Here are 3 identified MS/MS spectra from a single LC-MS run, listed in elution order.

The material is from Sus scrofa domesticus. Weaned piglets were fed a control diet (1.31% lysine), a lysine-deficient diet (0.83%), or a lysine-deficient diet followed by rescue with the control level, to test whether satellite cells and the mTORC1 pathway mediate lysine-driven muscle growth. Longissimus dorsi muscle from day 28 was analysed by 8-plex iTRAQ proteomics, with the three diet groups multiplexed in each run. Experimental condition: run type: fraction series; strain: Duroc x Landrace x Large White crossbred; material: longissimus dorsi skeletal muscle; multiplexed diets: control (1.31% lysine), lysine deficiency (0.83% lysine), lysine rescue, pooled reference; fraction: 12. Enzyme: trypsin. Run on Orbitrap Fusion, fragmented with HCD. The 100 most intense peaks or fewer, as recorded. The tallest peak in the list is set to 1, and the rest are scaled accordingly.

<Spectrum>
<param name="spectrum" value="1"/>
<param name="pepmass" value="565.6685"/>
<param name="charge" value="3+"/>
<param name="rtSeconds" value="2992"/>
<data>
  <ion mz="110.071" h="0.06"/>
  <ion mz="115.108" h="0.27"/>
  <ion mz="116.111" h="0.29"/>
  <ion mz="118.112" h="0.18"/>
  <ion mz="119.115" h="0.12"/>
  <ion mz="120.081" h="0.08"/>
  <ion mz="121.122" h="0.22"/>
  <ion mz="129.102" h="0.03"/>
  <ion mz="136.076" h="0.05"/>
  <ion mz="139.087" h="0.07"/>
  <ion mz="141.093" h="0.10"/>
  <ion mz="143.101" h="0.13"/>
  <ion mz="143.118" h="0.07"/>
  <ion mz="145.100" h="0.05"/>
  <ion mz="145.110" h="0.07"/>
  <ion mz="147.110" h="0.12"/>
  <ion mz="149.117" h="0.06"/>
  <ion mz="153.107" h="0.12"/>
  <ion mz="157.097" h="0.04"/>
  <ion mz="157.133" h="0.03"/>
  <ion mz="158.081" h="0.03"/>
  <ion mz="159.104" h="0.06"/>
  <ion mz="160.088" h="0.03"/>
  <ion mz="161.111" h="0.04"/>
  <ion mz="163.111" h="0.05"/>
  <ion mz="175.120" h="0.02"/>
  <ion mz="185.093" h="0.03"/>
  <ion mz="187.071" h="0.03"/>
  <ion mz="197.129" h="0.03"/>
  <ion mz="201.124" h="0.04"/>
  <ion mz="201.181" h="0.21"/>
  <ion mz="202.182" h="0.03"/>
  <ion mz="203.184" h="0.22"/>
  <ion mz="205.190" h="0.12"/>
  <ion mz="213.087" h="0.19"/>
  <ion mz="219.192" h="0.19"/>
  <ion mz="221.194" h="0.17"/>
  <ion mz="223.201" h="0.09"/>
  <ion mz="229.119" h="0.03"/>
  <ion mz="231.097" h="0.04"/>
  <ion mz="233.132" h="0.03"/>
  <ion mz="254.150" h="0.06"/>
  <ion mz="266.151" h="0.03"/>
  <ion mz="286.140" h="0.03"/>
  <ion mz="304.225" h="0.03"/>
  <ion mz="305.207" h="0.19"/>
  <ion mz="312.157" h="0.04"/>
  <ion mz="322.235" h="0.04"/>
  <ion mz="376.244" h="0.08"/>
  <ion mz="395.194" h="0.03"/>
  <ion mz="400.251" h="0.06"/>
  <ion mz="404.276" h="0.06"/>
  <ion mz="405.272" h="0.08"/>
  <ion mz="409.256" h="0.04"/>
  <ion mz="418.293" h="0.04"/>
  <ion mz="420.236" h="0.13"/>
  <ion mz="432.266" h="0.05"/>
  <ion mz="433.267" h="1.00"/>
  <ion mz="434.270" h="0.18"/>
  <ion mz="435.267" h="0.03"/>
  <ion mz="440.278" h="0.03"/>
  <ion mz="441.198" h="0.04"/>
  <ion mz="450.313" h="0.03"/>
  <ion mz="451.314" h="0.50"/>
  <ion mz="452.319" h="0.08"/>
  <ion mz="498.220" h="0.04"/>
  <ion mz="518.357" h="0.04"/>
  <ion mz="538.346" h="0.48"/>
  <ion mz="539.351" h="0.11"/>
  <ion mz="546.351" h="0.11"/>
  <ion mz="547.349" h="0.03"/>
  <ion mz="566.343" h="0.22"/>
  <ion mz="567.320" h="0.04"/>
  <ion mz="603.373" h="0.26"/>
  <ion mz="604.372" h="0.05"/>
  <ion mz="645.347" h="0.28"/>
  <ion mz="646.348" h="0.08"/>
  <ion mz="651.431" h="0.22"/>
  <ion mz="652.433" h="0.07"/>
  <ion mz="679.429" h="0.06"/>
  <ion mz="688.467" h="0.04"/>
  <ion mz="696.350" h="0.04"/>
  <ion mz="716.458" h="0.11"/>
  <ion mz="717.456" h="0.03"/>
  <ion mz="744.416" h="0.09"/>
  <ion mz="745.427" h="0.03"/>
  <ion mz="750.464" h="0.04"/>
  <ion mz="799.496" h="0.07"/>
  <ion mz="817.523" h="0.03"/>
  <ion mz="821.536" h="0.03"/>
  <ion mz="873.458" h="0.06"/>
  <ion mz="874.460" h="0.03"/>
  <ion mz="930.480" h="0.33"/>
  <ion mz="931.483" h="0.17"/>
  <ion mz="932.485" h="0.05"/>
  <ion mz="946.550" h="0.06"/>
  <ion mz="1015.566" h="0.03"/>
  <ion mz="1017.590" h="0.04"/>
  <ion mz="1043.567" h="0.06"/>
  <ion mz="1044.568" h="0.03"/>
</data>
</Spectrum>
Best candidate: [iTRAQ8plex]-QPDVEGILSK[iTRAQ8plex] selected as M+1 (99%)
Explained peaks: reporter ion 115.108; reporter ion 116.111; reporter ion 118.112; reporter ion 119.115; reporter ion 121.122; internal VEG 286.140; internal PDV 312.157; a1 405.272; b1 433.267; b1 M+1 434.270; internal PDVE 441.198; y1 451.314; y1 M+1 452.319; internal PDVEG 498.220; y2 538.346; y2 M+1 539.351; b3 645.347; b3 M+1 646.348; y3 651.431; y3 M+1 652.433; b4 744.416; b4 M+1 745.427; y5 821.536; b5 873.458; b5 M+1 874.460; b6 930.480; b6 M+1 931.483; b6 M+2 932.485; a7 1015.566; b7 1043.567; b7 M+1 1044.568

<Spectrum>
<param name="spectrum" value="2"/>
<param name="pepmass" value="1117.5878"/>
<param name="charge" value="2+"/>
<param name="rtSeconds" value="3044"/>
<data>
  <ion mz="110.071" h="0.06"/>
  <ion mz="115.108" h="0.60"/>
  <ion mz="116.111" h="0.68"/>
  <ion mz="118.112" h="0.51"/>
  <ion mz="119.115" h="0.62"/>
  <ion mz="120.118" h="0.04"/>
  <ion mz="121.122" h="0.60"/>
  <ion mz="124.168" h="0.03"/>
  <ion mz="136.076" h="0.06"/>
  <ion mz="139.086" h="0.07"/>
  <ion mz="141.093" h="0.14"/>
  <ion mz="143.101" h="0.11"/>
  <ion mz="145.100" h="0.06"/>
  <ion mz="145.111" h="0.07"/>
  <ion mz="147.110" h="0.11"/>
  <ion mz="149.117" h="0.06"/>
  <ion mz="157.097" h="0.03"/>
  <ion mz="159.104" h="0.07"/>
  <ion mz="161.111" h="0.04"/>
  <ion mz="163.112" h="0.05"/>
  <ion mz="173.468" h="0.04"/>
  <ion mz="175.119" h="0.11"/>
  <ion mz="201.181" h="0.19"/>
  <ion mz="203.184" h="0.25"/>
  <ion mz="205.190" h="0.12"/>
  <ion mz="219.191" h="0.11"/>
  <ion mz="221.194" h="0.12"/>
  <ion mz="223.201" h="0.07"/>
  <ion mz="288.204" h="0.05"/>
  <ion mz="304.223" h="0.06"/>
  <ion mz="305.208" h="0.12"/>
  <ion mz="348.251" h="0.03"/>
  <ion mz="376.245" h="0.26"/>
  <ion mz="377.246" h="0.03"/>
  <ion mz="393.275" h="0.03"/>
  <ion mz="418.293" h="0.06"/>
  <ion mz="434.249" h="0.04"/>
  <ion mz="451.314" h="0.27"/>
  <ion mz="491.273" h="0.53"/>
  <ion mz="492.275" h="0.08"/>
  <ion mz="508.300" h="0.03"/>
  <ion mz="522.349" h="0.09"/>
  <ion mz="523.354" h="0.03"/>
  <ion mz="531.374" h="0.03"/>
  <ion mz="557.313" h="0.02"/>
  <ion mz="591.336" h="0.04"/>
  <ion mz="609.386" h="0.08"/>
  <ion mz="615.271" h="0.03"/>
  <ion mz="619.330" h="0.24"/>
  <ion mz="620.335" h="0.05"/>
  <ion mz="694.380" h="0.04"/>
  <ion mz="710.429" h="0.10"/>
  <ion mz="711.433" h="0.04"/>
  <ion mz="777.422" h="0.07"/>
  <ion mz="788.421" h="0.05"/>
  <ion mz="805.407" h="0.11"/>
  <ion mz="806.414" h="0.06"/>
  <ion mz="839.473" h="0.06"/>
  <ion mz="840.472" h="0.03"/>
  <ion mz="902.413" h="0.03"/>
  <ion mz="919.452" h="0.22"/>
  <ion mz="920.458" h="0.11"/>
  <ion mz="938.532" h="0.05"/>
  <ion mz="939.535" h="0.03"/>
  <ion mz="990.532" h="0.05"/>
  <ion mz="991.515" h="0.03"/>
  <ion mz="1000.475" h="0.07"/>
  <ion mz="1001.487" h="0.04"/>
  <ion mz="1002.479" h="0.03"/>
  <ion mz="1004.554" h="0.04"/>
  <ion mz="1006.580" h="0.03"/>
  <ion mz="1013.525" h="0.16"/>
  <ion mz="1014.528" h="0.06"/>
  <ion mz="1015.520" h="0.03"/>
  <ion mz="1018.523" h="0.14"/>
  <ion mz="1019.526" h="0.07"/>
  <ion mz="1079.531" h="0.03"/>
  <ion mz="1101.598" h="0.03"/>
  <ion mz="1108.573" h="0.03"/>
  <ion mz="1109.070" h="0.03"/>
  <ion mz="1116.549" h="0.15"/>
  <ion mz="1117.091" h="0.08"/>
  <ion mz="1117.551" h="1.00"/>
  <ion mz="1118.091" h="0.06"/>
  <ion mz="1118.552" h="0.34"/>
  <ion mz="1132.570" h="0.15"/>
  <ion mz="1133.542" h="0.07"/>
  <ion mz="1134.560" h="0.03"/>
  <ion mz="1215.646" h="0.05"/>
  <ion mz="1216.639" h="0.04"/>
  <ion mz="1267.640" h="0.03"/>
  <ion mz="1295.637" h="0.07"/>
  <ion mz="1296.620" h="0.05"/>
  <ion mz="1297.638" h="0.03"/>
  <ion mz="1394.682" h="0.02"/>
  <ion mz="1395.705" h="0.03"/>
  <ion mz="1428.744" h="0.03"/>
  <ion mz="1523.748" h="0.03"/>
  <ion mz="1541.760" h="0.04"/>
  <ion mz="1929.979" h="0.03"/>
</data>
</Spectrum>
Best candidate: [iTRAQ8plex]-ADQWNVNYVETSAK[iTRAQ8plex] selected as M+1 (99%)
Explained peaks: reporter ion 115.108; reporter ion 116.111; reporter ion 118.112; reporter ion 119.115; reporter ion 120.118; reporter ion 121.122; imm. Y 136.076; tag ion 305.208; a1 348.251; b1 376.245; b1 M+1 377.246; y1 451.314; b2 491.273; b2 M+1 492.275; y2 522.349; y2 M+1 523.354; a3 591.336; y3 609.386; b3 619.330; b3 M+1 620.335; y4 710.429; y4 M+1 711.433; b4 805.407; b4 M+1 806.414; y5 839.473; y5 M+1 840.472; b5-NH3 902.413; b5 919.452; b5 M+1 920.458; y6 938.532; y6 M+1 939.535; b6 1018.523; b6 M+1 1019.526; y7 1101.598; p-NH3²⁺ 1108.573; p-NH3²⁺ M+1 1109.070; b7 1132.570; y8 1215.646; y8 M+1 1216.639; b8 1295.637; b9 1394.682; y10 1428.744; b10 1523.748

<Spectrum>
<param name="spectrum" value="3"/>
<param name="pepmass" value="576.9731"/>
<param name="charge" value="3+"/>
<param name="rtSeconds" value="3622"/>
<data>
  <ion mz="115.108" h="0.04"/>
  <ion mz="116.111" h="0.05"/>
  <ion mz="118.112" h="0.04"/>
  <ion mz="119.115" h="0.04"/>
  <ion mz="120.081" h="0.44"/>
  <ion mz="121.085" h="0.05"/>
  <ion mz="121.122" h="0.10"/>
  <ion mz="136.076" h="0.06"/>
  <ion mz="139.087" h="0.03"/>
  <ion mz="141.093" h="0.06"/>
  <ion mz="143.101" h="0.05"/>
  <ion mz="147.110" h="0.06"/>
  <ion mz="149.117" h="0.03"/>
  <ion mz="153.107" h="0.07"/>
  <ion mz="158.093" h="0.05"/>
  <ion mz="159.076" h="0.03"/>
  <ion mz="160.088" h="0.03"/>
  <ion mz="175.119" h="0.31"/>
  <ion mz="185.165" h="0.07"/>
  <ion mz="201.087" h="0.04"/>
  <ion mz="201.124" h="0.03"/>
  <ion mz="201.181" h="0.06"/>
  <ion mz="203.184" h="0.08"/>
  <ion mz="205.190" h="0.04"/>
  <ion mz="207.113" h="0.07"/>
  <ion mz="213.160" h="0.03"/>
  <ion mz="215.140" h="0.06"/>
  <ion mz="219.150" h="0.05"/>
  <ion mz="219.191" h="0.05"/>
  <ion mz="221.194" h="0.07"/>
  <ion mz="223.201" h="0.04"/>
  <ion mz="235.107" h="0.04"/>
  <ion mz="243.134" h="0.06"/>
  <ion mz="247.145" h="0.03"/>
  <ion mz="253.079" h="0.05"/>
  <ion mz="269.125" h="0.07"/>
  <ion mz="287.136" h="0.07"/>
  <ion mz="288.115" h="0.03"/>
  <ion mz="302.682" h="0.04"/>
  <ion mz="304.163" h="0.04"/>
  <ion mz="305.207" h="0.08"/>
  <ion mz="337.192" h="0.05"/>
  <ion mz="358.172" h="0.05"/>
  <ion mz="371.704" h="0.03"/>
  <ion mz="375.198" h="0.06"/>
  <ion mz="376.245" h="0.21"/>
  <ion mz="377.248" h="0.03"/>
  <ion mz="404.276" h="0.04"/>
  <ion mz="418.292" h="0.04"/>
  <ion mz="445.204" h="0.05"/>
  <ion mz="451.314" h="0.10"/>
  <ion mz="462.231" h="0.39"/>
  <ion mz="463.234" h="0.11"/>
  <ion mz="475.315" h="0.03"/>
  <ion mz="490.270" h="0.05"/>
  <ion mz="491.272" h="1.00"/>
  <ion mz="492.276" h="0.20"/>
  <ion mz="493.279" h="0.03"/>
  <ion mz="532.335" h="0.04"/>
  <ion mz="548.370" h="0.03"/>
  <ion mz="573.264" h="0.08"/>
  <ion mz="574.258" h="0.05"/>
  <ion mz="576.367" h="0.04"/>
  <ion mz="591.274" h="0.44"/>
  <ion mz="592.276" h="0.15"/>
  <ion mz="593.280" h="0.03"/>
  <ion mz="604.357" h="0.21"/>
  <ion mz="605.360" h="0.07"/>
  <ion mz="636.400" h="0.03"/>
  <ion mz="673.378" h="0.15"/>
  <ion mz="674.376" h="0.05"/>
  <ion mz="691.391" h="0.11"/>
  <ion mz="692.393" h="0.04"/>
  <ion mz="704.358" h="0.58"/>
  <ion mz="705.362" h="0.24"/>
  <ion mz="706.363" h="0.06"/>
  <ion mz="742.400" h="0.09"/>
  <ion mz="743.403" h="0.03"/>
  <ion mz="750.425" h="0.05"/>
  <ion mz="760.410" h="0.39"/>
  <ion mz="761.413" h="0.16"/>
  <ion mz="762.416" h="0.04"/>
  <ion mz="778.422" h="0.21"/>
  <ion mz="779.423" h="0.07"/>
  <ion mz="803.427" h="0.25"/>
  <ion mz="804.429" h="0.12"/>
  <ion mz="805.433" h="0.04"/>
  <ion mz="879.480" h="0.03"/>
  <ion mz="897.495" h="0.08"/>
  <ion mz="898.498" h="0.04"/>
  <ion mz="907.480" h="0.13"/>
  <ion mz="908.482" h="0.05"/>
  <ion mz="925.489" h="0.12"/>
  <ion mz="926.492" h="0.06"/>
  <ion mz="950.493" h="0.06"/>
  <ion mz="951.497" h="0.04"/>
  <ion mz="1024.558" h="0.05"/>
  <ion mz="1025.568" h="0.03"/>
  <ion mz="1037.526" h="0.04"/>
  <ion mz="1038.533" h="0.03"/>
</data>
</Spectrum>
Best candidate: [iTRAQ8plex]-ADISSFVIESAER selected as M+1 (99%)
Explained peaks: reporter ion 115.108; reporter ion 116.111; reporter ion 118.112; reporter ion 119.115; reporter ion 121.122; y1-NH3 158.093; internal SA 159.076; y1 175.119; internal VI-CO 185.165; internal AE 201.087; internal IS 201.124; internal SF-CO 207.113; internal VI 213.160; internal IE-CO 215.140; internal FV-CO 219.150; internal SF 235.107; internal IE 243.134; internal FV 247.145; y2-NH3 287.136; y2 304.163; y3-NH3 358.172; y3 375.198; b1 376.245; b1 M+1 377.248; y4-NH3 445.204; y4 462.231; y4 M+1 463.234; b2 491.272; b2 M+1 492.276; b2 M+2 493.279; y5-H2O 573.264; y5 591.274; y5 M+1 592.276; y5 M+2 593.280; b3 604.357; b3 M+1 605.360; b4-H2O 673.378; b4-H2O M+1 674.376; b4 691.391; b4 M+1 692.393; y6 704.358; y6 M+1 705.362; y6 M+2 706.363; a5 750.425; b5-H2O 760.410; b5-H2O M+1 761.413; b5-H2O M+2 762.416; b5 778.422; b5 M+1 779.423; y7 803.427; y7 M+1 804.429; y7 M+2 805.433; a6 897.495; a6 M+1 898.498; b6-H2O 907.480; b6-H2O M+1 908.482; b6 925.489; b6 M+1 926.492; y8 950.493; y8 M+1 951.497; b7 1024.558; b7 M+1 1025.568; y9 1037.526; y9 M+1 1038.533